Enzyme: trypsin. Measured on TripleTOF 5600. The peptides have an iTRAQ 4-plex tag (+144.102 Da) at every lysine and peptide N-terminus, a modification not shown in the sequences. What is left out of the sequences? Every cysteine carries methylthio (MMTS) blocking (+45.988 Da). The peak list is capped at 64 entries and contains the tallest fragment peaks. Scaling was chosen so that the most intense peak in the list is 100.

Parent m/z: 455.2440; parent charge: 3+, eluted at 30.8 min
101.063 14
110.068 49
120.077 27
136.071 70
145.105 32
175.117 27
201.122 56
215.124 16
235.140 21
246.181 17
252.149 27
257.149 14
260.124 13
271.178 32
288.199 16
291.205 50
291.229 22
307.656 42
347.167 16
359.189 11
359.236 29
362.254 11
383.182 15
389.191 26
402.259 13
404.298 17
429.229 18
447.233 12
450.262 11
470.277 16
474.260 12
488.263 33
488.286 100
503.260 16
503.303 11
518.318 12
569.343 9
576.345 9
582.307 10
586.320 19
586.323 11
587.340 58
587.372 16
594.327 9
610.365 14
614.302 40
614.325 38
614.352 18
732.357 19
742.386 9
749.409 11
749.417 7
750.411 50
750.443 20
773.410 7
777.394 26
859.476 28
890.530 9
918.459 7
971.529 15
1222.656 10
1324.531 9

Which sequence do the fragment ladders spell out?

The 3+ precursor at m/z 455.2440 corresponds to a neutral mass of 1362.710 Da.

y ions read from the C-terminal end; the starting point is water plus a proton (19.018):
y1 175.117: +156.099 = R
y2 288.199: +113.082 = L/I
y3 359.236: +71.037 = A
y4 488.286: +129.050 = E
y5 587.340: +99.054 = V
y6 750.411: +163.071 = Y
From the last y ion to the whole peptide (MH+): 613.31 = unidentified residues

b ions in order from the N-terminus, measured from a proton (1.007):
b2 429.229: +428.222 = possibly F + H, after taking off the terminal +144.10 (order not shown)
b4 614.325: +185.096 = possibly A + N, or G + Q (order not shown)
b5 777.394: +163.069 = Y

These steps get as far as <gap 428.222><gap 185.096>YVEALR, leaving the gaps open. Leu and Ile weigh the same, so both are written L.

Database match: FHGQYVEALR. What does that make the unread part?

(itraq4)-FH accounts for the 428.222 gap (calc. 428.229).
GQ accounts for the 185.096 gap (calc. 185.080).
The peptide's calculated mass is 1362.717 Da.

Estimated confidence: 99%
Fragment annotation:
ion	m/z
imm. H	110.068
imm. F	120.077
y1	175.117
b2^2+	215.124
y2-NH3	271.178
y2	288.199
b4^2+	307.656
y3	359.236
b5^2+	389.191
b2	429.229
y4-H2O	470.277
y4	488.286
y5-H2O	569.343
a4	586.320
y5	587.340
b4	614.325
y6	750.411
b5	777.394
y8-NH3	918.459